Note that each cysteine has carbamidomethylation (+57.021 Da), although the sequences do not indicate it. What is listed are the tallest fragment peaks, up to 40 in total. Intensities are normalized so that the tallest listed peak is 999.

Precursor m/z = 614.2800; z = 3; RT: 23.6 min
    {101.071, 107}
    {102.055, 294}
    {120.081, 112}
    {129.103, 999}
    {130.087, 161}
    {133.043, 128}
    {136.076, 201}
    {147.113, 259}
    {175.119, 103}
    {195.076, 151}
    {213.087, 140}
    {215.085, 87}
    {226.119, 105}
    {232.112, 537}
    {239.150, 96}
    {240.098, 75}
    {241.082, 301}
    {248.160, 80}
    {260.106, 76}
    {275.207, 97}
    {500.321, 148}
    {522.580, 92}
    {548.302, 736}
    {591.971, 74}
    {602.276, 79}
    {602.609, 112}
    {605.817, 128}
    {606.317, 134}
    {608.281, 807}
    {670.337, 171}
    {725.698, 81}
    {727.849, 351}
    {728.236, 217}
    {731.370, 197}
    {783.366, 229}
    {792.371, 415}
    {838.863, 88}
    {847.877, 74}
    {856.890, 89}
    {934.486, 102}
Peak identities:
147.113: y(1) +K
275.207: y(2) +K
500.321: y(4) +PQ
548.302: y(8)++
605.817: y(9)++ +D
670.337: y(10)++ +E
727.849: y(11)++ +D
792.371: y(12)++ +E
856.890: y(13)++ +E
847.877: b(13)++
129.103: y(1)-H2O
130.087: y(1)-NH3
783.366: y(12)-H2O++
240.098: b(2)-H2O
241.082: b(2)-NH3
728.236: b(6)-H2O
838.863: b(13)-H2O++
101.071: a(1)
608.281: parent-H2O+++
226.119: internal PQ
102.055: imm E
120.081: imm F
136.076: imm Y
606.317: y(9)++ isotope
Shortlist: {"QEEDEDYREFPQKK": "90%"}
Mass error: -5.1 ppm; Bonds covered: 9 of 13; From protein: Zinc finger protein 512 (ZNF512, Q96ME7); Residues: 107-120; Species: Homo sapiens; Neutral mass: 1839.818 Da; Order not shown by the fragments: Y7-F10, P11-Q12

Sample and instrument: The sample comes from Homo sapiens. Conditions of this sample: strain: K562; material: nuclear fraction; extract: total protein; method: nanoLC-MS/MS Q Exactive Plus, data-dependent. The digest was prepared with trypsin. The spectra were recorded with HCD fragmentation.